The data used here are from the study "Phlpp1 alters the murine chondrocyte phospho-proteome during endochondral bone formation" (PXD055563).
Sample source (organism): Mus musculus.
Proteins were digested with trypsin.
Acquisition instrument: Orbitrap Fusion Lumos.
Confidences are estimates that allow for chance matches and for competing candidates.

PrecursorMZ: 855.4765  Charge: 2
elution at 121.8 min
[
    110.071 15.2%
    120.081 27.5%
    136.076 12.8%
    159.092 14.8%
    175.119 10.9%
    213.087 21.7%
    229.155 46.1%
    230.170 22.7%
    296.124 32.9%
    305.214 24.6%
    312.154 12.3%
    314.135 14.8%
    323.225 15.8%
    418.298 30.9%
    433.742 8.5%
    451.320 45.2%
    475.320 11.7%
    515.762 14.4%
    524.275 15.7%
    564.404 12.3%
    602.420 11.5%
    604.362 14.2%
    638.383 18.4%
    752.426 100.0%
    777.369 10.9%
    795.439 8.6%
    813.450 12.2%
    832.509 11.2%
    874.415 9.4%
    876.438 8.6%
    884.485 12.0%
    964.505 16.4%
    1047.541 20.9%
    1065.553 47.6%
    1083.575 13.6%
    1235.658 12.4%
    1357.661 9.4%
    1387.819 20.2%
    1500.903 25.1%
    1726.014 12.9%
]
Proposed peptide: (tmtpro)-IGYNPDTVAFVPI
Estimated confidence: very high
Modified residues: a TMTpro tag on the N-terminus
Cleavages seen: 8 of 12
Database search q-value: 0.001
From protein: Elongation factor 1-alpha 1 (Eef1a1, P10126)
Species: Mus musculus
Observed mass: 1708.938 Da
Residues the ladder does not order: P5-D6, V8-A9, F10-V11, P12-I13
Identified fragments: y(2) at 229.16; b(1) at 418.30; b(2) at 475.32; b(3) at 638.38; b(4) at 752.43; b(6) at 964.51; b(7) at 1065.55; b(9) at 1235.66; b(7)-H2O at 1047.54; int PD at 213.09; int PDT-H2O at 296.12; int PDT at 314.14; F immonium at 120.08; Y immonium at 136.08; whole tag at 305.21